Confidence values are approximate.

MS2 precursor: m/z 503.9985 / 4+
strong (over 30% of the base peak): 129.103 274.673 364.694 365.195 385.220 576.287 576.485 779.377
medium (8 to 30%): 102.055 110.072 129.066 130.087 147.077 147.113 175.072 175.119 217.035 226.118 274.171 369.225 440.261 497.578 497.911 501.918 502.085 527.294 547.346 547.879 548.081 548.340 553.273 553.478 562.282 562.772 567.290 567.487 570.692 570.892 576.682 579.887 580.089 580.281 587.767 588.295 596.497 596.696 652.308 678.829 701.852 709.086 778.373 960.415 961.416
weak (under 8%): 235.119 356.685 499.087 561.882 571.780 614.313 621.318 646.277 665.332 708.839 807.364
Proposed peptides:
1) KRDQEQVEAEGESSAPPR, 90%
Modified residues: none; Calculated mass: 2011.9559 Da; Precursor error: +4.5 ppm; Cleavages seen: 5 of 17; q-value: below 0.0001; Source protein: DET1- and DDB1-associated protein 1 (Dda1, Q9D9Z5); Precursor neutral mass: 2011.965 Da
Assigned peaks: Imm-E at 102.055 | y(1) at 175.119 | y(3) at 369.225 | y(4) at 440.261 | y(5) at 527.294 | y(13)^2+ at 678.829

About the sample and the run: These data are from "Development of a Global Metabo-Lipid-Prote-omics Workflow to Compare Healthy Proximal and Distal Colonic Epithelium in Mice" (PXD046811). Organism: Mus musculus. Experimental condition: genotype: wild type; health: healthy. Digestion protease: trypsin. The peptide ions were fragmented by HCD; the mass spectrometer was Q Exactive HF-X.